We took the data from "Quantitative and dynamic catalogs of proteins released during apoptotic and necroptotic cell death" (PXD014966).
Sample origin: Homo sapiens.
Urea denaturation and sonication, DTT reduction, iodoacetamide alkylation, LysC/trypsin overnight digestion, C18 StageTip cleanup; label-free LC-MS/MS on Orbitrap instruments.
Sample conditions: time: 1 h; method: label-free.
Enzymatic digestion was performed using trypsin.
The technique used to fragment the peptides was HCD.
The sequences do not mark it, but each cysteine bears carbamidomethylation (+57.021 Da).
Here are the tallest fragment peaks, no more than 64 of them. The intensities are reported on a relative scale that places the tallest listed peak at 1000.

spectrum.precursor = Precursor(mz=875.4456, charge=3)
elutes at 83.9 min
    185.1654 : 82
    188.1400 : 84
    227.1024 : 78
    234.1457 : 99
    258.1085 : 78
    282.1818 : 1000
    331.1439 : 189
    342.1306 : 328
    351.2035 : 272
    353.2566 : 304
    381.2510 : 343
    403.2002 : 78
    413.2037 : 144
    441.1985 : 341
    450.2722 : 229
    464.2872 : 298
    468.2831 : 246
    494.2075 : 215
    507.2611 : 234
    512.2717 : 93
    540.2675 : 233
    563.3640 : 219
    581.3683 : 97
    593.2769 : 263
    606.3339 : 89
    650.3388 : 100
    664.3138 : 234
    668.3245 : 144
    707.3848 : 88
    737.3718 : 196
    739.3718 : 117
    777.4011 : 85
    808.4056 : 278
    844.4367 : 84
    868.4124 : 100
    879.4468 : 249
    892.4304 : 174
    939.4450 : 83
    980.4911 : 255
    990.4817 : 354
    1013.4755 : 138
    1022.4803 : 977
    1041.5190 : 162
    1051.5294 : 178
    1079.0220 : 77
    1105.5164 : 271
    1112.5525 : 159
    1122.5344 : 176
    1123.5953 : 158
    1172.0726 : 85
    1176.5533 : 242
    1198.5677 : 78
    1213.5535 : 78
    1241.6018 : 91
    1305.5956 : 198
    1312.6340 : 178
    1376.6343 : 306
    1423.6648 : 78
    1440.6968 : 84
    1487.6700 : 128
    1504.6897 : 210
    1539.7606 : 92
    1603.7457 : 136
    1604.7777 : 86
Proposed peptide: PALVSIPEDVVQAEAGGM[Oxidation]HTVCLSK
Confidence in the match: strong, 90%
Mods: oxidation on M18 | Chemical formula: C112H186N30O38S2 | Theoretical neutral mass: 2623.2986 Da | Error: +6.2 ppm | Explained intensity: 63% | Bonds covered: 14 of 24 | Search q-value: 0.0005 | Source protein: Regulator of chromosome condensation (RCC1, P18754) | Protein's organism: Homo sapiens
Identified fragments: {"int(PE)": 227.1024, "y2": 234.1457, "int(EAG)": 258.1085, "b3": 282.1818, "int(PED)": 342.1306, "a4": 353.2566, "b4": 381.2510, "int(PEDV)": 441.1985, "b5-H2O": 450.2722, "b5": 468.2831, "y4": 507.2611, "int(PEDVV)": 540.2675, "b6": 581.3683, "y5": 606.3339, "int(PEDVVQ)": 668.3245, "y6": 707.3848, "y7": 844.4367, "y19-CH4SO^2+": 990.4817, "y19-H2O^2+": 1013.4755, "y19^2+": 1022.4803, "y10-CH4SO": 1041.5190, "y20^2+": 1079.0220, "y10": 1105.5164, "y11-CH4SO": 1112.5525, "y21^2+": 1122.5344, "y22^2+": 1172.0726, "y11": 1176.5533, "y12-CH4SO": 1241.6018, "y12": 1305.5956, "y13-CH4SO": 1312.6340, "y13": 1376.6343, "y14-CH4SO": 1440.6968, "y14-NH3": 1487.6700, "y14": 1504.6897, "y15-CH4SO": 1539.7606}